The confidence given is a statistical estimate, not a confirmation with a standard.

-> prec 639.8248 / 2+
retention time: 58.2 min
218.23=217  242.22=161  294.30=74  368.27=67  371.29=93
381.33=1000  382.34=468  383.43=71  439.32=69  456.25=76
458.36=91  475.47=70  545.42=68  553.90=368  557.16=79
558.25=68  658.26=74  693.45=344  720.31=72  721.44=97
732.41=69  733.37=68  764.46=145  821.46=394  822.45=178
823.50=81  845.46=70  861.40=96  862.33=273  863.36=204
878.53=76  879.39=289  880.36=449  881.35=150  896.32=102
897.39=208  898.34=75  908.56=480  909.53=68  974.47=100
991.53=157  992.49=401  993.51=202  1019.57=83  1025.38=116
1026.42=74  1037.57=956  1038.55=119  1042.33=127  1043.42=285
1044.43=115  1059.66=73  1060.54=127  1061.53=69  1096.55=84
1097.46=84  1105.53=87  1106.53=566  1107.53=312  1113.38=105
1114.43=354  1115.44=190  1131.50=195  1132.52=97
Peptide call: IQESGAYNQLR, probability 99%
Modifications: none
Chemical formula: C54H87N17O19
Monoisotopic mass: 1277.6364 Da
Intensity explained: 30%
Backbone bonds with an ion: 6 of 10
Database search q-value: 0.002
Ion assignments: 242.22: b2; 371.29: b3; 458.36: b4; 693.45: y5; 721.44: a7; 732.41: b7-NH3; 764.46: y6; 821.46: y7; 822.45: y7 iso1; 845.46: b8-H2O; 908.56: y8; 909.53: y8 iso1; 974.47: b9-NH3; 991.53: b9; 1019.57: y9-H2O; 1037.57: y9; 1038.55: y9 iso1

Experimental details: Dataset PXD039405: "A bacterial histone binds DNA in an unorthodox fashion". Recorded for this sample: organism: Bdellovibrio bacteriovorus; material: cells; extract: sucrose gradient top fraction (soluble cytosolic proteins); method: LTQ Orbitrap Velos, CID, 120 min stepped gradient. Enzyme used for proteolysis: trypsin. Fragmented by CID. The fragment scans are low resolution (about ±0.5 m/z).